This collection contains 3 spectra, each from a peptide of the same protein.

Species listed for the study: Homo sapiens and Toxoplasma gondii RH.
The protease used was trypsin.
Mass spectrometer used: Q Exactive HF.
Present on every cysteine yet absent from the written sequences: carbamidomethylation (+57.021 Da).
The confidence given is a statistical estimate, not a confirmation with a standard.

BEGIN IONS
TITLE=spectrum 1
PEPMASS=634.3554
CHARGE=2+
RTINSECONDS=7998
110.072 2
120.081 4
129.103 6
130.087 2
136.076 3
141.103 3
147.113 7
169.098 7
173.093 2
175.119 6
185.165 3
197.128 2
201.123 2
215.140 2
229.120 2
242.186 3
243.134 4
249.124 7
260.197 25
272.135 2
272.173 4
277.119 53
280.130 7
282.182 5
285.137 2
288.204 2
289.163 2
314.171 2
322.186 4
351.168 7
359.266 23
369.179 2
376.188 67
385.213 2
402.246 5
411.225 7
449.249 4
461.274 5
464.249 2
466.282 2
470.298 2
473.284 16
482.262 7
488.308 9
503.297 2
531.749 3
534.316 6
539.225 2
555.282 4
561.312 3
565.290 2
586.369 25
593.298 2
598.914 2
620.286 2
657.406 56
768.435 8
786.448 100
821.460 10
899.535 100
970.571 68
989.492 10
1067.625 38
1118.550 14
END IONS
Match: EAPALEALALNR, 0.99
Identified fragments: 786.448 = y7, 899.535 = y8, 970.571 = y9, 657.406 = y6, 1067.625 = y10, 586.369 = y5, 473.284 = y4, 768.435 = y7-H2O, 169.098 = internal-AP, 351.168 = b4-H2O, 411.225 = internal-PALE, 280.130 = b3-H2O, 482.262 = b5, 175.119 = y1, 534.316 = y10^2, 282.182 = internal-PAL, 402.246 = y3, 243.134 = internal-LE, 141.103 = internal-AP-CO, 464.249 = b5-H2O, 369.179 = b4, 215.140 = internal-LE-CO, 593.298 = b6-H2O, 173.093 = a2, 272.135 = y2-NH3, 289.163 = y2, 314.171 = internal-ALE

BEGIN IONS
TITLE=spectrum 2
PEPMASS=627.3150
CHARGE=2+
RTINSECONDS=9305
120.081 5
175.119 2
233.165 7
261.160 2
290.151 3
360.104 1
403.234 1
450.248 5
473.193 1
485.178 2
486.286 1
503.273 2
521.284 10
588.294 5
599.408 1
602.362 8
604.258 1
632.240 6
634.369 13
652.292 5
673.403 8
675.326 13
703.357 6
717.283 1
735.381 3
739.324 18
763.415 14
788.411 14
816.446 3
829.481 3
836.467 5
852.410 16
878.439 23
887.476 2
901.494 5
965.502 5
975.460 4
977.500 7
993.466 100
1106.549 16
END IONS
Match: FLDDELAGFAR, 0.99
Identified fragments: 993.466 = y9, 878.439 = y8, 1106.549 = y10, 763.415 = y7, 634.369 = y6, 521.284 = y5, 233.165 = a2, 450.248 = y4, 120.081 = imm. F, 975.460 = y9-H2O, 261.160 = b2, 175.119 = y1, 360.104 = internal-DDE

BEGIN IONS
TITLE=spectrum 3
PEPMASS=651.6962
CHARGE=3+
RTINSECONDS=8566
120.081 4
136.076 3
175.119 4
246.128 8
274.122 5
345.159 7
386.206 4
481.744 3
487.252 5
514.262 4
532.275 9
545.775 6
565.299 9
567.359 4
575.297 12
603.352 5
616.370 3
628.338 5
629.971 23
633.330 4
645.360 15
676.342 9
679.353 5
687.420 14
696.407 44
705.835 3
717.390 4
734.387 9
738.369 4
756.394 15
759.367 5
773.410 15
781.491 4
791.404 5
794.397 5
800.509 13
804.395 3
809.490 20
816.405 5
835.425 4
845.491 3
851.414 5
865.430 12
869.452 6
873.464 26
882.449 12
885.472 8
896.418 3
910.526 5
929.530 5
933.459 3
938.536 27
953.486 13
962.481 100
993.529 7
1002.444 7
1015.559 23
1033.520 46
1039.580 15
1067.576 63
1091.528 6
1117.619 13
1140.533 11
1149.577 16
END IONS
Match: RPLTVELEELQLEQQK, 0.99
Identified fragments: 1067.576 = b9, 696.407 = b6, 938.536 = b8, 809.490 = b7, 1039.580 = a9, 756.394 = y6-NH3, 773.410 = y6, 645.360 = y5, 734.387 = y12-H2O^2, 532.275 = y4, 628.338 = y5-NH3, 514.262 = y4-H2O, 567.359 = b5, 781.491 = a7, 175.119 = b3-H2O^2, 386.206 = y3-NH3

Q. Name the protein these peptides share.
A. Transcription elongation factor SPT6 (BN1205_092990, B6K9Y2, Toxoplasma gondii).